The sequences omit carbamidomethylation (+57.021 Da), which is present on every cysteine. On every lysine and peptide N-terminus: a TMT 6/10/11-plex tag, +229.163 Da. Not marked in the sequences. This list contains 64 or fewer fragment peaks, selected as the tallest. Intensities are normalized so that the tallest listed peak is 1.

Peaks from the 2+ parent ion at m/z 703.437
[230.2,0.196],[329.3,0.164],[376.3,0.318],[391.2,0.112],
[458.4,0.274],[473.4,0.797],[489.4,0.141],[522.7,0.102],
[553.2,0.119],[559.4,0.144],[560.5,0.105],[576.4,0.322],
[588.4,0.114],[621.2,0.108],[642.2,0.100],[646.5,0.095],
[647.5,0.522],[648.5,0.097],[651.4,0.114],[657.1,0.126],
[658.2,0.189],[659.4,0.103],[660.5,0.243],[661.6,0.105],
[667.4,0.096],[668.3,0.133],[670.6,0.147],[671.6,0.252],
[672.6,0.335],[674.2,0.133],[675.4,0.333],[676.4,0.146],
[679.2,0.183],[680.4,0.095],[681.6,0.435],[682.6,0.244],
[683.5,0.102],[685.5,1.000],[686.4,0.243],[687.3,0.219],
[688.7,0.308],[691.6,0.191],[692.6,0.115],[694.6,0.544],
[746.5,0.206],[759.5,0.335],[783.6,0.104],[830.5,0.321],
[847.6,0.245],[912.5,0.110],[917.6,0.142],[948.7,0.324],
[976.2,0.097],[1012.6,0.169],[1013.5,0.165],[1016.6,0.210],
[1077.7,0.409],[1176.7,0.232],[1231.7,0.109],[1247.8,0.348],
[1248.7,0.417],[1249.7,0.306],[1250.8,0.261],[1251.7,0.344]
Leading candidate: VETTVASLK
Assignment confidence: secure, 99%
Mods: only the fixed ones
Chemical formula: C57[13C]8H114N12[15N]2O19
Intensity explained: 34%
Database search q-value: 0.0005
From protein: Tumor protein D53 (Tpd52l1, O54818)
Protein positions: 154-162
Neutral mass: 1404.859 Da
Identified fragments:
376.3: y1
489.4: y2
576.4: y3
647.5: y4
746.5: y5
847.6: y6
948.7: y7
1077.7: y8
329.3: b1
458.4: b2
559.4: b3
660.5: b4
759.5: b5
830.5: b6
917.6: b7
1012.6: b8-H2O
694.6: p-H2O++
648.5: y4 isotope
661.6: b4 isotope

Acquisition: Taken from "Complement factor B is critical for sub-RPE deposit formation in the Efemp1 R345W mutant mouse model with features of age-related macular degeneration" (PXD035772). In terms of species, the sample is from Mus musculus. Digestion protease: trypsin. Peptides were fragmented with CID and the spectra were recorded on Orbitrap Fusion Lumos. Low-resolution MS/MS; allow 0.5 m/z on fragment masses.